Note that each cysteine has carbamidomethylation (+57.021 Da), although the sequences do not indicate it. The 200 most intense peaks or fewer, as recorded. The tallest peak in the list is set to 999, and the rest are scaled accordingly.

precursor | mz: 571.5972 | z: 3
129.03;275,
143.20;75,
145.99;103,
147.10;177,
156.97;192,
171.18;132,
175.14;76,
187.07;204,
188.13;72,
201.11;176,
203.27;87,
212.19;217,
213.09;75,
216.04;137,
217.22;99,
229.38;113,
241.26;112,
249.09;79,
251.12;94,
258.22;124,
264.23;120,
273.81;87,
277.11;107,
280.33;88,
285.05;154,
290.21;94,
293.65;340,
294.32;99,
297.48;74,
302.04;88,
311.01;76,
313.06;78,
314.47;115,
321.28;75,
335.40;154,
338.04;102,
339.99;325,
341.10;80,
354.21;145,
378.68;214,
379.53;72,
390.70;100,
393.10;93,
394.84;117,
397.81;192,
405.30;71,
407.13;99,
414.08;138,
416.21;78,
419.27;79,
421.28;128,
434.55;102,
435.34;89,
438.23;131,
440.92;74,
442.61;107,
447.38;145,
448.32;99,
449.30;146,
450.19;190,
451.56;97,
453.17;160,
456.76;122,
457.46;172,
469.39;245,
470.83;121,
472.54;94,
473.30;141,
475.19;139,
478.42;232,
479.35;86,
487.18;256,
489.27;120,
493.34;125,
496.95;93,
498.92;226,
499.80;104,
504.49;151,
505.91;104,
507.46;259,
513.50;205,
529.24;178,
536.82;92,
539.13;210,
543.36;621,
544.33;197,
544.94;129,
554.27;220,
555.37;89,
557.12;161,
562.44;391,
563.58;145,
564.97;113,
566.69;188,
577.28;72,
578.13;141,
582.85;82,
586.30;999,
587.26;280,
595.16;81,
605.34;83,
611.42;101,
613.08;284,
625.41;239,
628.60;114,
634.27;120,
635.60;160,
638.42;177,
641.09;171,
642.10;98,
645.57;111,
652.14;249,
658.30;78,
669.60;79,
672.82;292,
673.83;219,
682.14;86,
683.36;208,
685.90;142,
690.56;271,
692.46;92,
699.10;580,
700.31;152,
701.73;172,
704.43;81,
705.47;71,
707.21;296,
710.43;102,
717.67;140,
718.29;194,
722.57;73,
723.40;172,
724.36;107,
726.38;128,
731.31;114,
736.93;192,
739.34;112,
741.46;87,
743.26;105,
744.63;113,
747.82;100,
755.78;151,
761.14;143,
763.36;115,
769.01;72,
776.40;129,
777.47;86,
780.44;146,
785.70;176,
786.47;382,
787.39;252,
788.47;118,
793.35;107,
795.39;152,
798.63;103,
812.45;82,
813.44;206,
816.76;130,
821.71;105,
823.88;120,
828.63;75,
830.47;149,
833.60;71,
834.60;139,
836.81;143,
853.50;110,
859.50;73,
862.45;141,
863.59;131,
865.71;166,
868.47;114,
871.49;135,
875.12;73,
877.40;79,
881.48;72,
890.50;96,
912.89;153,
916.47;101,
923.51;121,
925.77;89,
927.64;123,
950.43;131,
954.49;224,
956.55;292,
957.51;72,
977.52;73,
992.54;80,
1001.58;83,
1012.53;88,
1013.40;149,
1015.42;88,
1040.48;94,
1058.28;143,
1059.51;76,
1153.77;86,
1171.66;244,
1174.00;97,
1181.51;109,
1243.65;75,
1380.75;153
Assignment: SDPNQNTGISIHNCR
Estimated confidence: 99%
PTMs: only the fixed ones
Chemical formula: C67H109N25O26S
Calculated mass: 1711.7696 Da
Precursor mass error: +0.1 ppm
Explained intensity: 11%
Bonds covered: 6 of 14
Precursor neutral mass: 1711.770 Da
Residues the ladder does not order: D2-Q5, N6-T7, G8-I9, S10-I11, N13-R15
Labelled peaks:
  586.30 y4
  786.47 y6
  293.65 y4²⁺
  956.55 y8
  587.26 y4 M+1
  787.39 y6 M+1
  1171.66 y10
  813.44 y14²⁺
  449.30 y3
  881.48 y7-H2O
  957.51 y8 M+1

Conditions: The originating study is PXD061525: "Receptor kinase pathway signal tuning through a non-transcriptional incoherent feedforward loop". The material is from Arabidopsis thaliana. The study asks how CLE45 peptide signalling through the receptor kinase BAM3 regulates its downstream effector MAKR5 in Arabidopsis vascular development. MAKR5-GFP was immunoprecipitated from wild-type or bam3-2 backgrounds after mock or CLE45 treatment in three experiments (roots, seedlings, VISUAL-assay cotyledons). Interactors and MAKR5 phosphorylation were analysed by LC-MS/MS. Sample conditions: treatment: CLE45 peptide; material: roots; dose: 20 nM; time: 3 h treatment; extract: anti-GFP immunoprecipitate, gel lane 15-250 kDa. Digest: trypsin. The measurements were made on Orbitrap Fusion. Expect fragment mass errors of up to 0.5 m/z.